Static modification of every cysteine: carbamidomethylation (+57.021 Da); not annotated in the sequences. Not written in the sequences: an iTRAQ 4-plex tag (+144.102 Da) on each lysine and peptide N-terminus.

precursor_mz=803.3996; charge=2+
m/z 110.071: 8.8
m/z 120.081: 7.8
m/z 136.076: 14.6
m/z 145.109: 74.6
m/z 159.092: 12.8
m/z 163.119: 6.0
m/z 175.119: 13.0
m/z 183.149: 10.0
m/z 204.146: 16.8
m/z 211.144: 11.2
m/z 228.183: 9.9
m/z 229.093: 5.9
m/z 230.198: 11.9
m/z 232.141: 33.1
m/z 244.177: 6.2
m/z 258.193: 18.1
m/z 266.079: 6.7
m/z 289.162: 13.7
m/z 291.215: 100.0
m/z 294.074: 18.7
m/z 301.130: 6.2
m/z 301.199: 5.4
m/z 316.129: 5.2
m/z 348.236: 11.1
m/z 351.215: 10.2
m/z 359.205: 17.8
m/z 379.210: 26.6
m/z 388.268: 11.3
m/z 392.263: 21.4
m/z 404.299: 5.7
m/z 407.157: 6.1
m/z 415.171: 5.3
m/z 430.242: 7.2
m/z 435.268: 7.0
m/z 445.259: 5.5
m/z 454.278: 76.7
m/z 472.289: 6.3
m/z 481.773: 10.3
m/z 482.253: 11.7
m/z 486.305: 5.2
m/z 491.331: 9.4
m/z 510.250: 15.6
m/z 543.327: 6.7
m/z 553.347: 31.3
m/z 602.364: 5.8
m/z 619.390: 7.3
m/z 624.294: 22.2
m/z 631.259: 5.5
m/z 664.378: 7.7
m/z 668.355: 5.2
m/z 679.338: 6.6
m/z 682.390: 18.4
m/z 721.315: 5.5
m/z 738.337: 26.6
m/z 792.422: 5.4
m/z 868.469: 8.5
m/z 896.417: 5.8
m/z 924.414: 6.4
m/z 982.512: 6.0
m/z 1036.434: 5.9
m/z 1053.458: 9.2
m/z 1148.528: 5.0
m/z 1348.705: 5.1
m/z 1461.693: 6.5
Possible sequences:
- SFMNNWEVYK: very high
Modifications: only the fixed ones | Theoretical neutral mass: 1604.7901 Da | Precursor error: -3.4 ppm | Share of listed intensity explained: 64% | Bond coverage: 9 of 9 | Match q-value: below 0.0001 | Protein match: ATP-dependent 6-phosphofructokinase, muscle type (Pfkm, P47857) | Organism: Mus musculus | Neutral mass: 1604.785 Da | Order taken from the database: none
Marked peaks:
m/z 110.071: 8.8 = unassigned
m/z 120.081: 7.8 = immonium F
m/z 136.076: 14.6 = immonium Y
m/z 145.109: 74.6 = intact tag
m/z 159.092: 12.8 = immonium W
m/z 163.119: 6.0 = unassigned
m/z 175.119: 13.0 = unassigned
m/z 183.149: 10.0 = unassigned
m/z 204.146: 16.8 = a1
m/z 211.144: 11.2 = unassigned
m/z 228.183: 9.9 = unassigned
m/z 229.093: 5.9 = NN internal
m/z 230.198: 11.9 = unassigned
m/z 232.141: 33.1 = b1
m/z 244.177: 6.2 = unassigned
m/z 258.193: 18.1 = unassigned
m/z 266.079: 6.7 = unassigned
m/z 289.162: 13.7 = unassigned
m/z 291.215: 100.0 = y1
m/z 294.074: 18.7 = unassigned
m/z 301.130: 6.2 = NW internal
m/z 301.199: 5.4 = unassigned
m/z 316.129: 5.2 = WE internal
m/z 348.236: 11.1 = unassigned
m/z 351.215: 10.2 = a2
m/z 359.205: 17.8 = unassigned
m/z 379.210: 26.6 = b2
m/z 388.268: 11.3 = unassigned
m/z 392.263: 21.4 = unassigned
m/z 404.299: 5.7 = unassigned
m/z 407.157: 6.1 = unassigned
m/z 415.171: 5.3 = NNW internal
m/z 430.242: 7.2 = unassigned
m/z 435.268: 7.0 = unassigned
m/z 445.259: 5.5 = unassigned
m/z 454.278: 76.7 = y2
m/z 472.289: 6.3 = unassigned
m/z 481.773: 10.3 = unassigned
m/z 482.253: 11.7 = a3
m/z 486.305: 5.2 = unassigned
m/z 491.331: 9.4 = unassigned
m/z 510.250: 15.6 = b3
m/z 543.327: 6.7 = unassigned
m/z 553.347: 31.3 = y3
m/z 602.364: 5.8 = unassigned
m/z 619.390: 7.3 = unassigned
m/z 624.294: 22.2 = b4
m/z 631.259: 5.5 = unassigned
m/z 664.378: 7.7 = y4-18
m/z 668.355: 5.2 = unassigned
m/z 679.338: 6.6 = unassigned
m/z 682.390: 18.4 = y4
m/z 721.315: 5.5 = b5-17
m/z 738.337: 26.6 = b5
m/z 792.422: 5.4 = unassigned
m/z 868.469: 8.5 = y5
m/z 896.417: 5.8 = a6
m/z 924.414: 6.4 = b6
m/z 982.512: 6.0 = y6
m/z 1036.434: 5.9 = b7-17
m/z 1053.458: 9.2 = b7
m/z 1148.528: 5.0 = unassigned
m/z 1348.705: 5.1 = unassigned
m/z 1461.693: 6.5 = unassigned

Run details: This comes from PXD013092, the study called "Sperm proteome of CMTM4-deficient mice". The analysed material came from Mus musculus. The sample: material: sperm; itraq mix: Cmtm4 knockout and wild type. Protein digestion was performed with trypsin. Tandem mass spectra were obtained on Q Exactive.